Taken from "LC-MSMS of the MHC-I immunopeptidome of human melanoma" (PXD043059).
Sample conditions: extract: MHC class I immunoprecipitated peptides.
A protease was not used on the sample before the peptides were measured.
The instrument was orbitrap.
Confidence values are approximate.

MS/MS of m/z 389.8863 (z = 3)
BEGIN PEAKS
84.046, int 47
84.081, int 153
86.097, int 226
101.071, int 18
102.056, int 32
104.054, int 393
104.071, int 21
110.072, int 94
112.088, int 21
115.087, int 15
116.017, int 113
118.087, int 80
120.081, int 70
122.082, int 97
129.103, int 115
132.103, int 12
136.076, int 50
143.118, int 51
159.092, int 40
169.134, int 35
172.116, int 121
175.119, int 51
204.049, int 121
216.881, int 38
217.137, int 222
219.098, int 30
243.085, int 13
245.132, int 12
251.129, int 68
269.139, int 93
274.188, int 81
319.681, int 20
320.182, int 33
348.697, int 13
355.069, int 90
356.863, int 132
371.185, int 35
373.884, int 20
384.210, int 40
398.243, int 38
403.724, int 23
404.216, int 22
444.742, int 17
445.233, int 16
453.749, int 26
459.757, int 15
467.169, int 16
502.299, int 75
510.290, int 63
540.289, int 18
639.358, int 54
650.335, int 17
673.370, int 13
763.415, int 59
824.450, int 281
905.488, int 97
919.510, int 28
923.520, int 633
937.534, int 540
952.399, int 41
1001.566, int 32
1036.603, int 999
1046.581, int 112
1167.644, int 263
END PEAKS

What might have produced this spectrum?
1. MLQRHIDRV, secure, 99%

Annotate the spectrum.
118.087,y1
274.188,y2
502.299,y4
639.358,y5
320.182,y5++
923.520,y7
1036.603,y8
245.132,b2
453.749,y7-NH3++
510.290,y8-NH3++
217.137,a2
384.210,prec-NH3+++
1167.644,prec
84.046,imm. Q-NH3
86.097,imm. L/I
101.071,imm. Q
104.054,imm. M
110.072,imm. H
112.088,imm. R-NH3

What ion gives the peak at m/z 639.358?
The peak at m/z 639.358 is assigned to y5, which represents the last 5 residues (HIDRV), charge 1+.

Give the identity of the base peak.
m/z 1036.603 is y8: the last 8 residues (LQRHIDRV), charge 1+.

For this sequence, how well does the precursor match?
theoretical_mz=389.8854; error=+2.4 ppm.